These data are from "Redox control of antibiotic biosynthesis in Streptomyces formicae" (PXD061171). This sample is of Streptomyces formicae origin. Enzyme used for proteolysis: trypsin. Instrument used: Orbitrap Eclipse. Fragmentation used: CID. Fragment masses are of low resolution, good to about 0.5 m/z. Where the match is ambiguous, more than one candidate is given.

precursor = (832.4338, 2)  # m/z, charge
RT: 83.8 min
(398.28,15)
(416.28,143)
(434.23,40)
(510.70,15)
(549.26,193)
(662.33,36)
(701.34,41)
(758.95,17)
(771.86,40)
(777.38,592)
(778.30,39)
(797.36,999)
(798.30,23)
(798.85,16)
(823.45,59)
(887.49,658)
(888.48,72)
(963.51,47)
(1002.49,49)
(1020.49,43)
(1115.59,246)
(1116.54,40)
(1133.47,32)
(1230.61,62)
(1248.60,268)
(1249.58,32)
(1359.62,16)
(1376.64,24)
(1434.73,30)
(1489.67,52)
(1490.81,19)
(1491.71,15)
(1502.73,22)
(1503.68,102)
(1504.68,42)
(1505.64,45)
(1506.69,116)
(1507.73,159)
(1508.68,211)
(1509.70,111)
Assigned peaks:
m/z 398.28: y3-H2O
m/z 416.28: y3
m/z 434.23: b1
m/z 549.26: b2
m/z 662.33: b3
m/z 701.34: y6
m/z 777.38: b4
m/z 778.30: b4 isotope
m/z 823.45: p-H2O(2+)
m/z 887.49: y7
m/z 888.48: y7 isotope
m/z 963.51: b5
m/z 1020.49: b6
m/z 1115.59: y9
m/z 1116.54: y9 isotope
m/z 1133.47: b7
m/z 1248.60: b8
m/z 1249.58: b8 isotope
m/z 1359.62: b9-NH3
m/z 1376.64: b9
m/z 1489.67: b10
m/z 1490.81: b10 isotope
Best match: [TMTpro]-EDLDWGLDQLR (0.99)
PTMs: a TMTpro tag on the N-terminus; Molecular formula: C67[13C]7H115N17[15N]2O24; Theoretical neutral mass: 1662.8538 Da; Matched intensity: 57%; Measured neutral mass: 1662.853 Da